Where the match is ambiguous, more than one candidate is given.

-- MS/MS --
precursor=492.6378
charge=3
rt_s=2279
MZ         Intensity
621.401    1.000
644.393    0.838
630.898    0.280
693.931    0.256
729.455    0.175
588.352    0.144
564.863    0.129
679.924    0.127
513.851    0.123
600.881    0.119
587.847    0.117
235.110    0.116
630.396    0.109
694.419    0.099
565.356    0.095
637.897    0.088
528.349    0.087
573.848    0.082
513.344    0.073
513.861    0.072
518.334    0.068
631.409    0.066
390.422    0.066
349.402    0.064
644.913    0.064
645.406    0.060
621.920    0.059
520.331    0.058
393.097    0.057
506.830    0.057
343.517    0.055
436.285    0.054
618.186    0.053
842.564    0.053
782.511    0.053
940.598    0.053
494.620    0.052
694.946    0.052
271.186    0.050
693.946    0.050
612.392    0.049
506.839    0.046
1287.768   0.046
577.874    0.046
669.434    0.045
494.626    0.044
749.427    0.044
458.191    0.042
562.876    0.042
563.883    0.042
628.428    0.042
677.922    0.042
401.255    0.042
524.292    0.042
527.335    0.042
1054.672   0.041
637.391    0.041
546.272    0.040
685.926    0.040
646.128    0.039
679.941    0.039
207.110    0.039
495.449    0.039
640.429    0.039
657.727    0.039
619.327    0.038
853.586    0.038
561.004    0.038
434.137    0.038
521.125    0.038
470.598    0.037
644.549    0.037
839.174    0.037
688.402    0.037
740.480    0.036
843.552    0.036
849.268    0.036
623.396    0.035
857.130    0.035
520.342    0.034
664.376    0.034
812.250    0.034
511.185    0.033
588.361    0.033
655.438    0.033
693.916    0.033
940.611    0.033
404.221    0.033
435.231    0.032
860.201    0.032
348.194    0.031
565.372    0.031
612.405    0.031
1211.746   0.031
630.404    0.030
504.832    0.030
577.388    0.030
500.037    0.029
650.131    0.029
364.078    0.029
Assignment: SFLSAKITRLGLVA (confidence 99%)
Modified residues: none
Theoretical neutral mass: 1474.8871 Da
Mass error: +3.0 ppm
Intensity explained: 42%
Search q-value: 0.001
Protein: Beta-1-syntrophin (Sntb1, Q99L88)
Precursor neutral mass: 1474.892 Da
Peak identities:
| m/z | ion |
|---|---|
| 207.11 | a2 |
| 235.11 | b2 |
| 348.19 | b3 |
| 435.23 | b4 |
| 564.86 | y11++ |
| 587.85 | b11++ |
| 588.35 | b11++ iso1 |
| 612.39 | y12-H2O++ |
| 621.40 | y12++ |
| 628.43 | y6 |
| 644.39 | b12++ |
| 685.93 | y13-H2O++ |
| 693.93 | b13++ |
| 694.95 | y13++ |
| 729.46 | y7 |
| 842.56 | y8 |
| 1287.77 | b12 |

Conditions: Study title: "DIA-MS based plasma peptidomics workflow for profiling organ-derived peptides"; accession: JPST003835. Sample origin: Mus musculus. Sample details: material: liver; extract: endogenous peptide extract. Protease digestion: not performed. Instrument = timsTOF HT.